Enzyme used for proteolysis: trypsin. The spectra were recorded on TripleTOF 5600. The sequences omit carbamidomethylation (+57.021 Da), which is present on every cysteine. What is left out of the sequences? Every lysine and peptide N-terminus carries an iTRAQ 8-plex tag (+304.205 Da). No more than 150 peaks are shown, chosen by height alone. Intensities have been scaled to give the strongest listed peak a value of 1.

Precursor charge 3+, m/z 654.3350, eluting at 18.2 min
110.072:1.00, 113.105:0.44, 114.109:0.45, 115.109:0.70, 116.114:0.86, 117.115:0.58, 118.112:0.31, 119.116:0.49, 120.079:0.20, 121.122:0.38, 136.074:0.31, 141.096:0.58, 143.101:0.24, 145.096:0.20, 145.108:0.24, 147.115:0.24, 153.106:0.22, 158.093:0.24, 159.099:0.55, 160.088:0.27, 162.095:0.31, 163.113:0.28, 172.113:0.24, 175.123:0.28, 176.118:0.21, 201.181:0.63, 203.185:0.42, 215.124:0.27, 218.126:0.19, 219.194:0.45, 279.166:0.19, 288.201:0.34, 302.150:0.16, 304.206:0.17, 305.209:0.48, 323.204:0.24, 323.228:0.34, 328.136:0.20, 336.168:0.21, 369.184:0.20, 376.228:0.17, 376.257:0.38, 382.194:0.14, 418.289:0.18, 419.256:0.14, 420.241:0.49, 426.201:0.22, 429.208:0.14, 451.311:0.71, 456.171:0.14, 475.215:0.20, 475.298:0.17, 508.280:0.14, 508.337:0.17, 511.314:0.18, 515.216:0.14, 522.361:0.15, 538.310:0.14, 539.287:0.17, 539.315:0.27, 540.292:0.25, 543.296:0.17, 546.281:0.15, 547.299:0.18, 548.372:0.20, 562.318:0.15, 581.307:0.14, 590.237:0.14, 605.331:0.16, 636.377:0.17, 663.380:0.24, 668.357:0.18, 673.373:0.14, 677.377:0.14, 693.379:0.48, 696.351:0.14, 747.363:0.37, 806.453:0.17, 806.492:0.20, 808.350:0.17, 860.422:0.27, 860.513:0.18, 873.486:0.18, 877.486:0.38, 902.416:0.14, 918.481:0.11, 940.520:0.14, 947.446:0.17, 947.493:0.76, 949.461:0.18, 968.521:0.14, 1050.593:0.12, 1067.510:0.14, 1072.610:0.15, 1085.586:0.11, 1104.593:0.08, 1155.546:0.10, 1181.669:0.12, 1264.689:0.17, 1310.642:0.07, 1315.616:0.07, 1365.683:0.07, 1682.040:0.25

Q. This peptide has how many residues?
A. It has 15 residues.

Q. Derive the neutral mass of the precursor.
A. It comes to 1959.983 Da, via (m/z − 1.00728) × 3.

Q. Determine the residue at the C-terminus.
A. R = arginine.

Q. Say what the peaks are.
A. y1 175.123 | y2 288.201 | y4 546.281 | y6 747.363 | y7 860.422 | y8 947.493 | y10 1155.546 | b1 376.257 | b2 539.315 | b3 636.377 | b4 693.379 | b5 806.453 | b6 877.486 | y1-NH3 158.093 | y9-NH3 1067.510 | a2 511.314 | imm(H) 110.072 | imm(Y) 136.074 | cleaved tag 305.209 | reporter ion 113.105 | reporter ion 114.109 | reporter ion 115.109 | reporter ion 116.114 | reporter ion 117.115 | reporter ion 118.112 | reporter ion 119.116 | reporter ion 121.122

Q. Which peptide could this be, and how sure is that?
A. AYPGLAHSISNEELR - firm

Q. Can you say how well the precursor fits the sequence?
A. Theoretical m/z = 654.3513, thus error = -24.9 ppm.

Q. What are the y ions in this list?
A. y1, y2, y4, y6, y7, y8 and y10.

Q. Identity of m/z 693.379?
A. That peak, m/z 693.379, is b4: the first 4 residues (AYPG), charge 1+.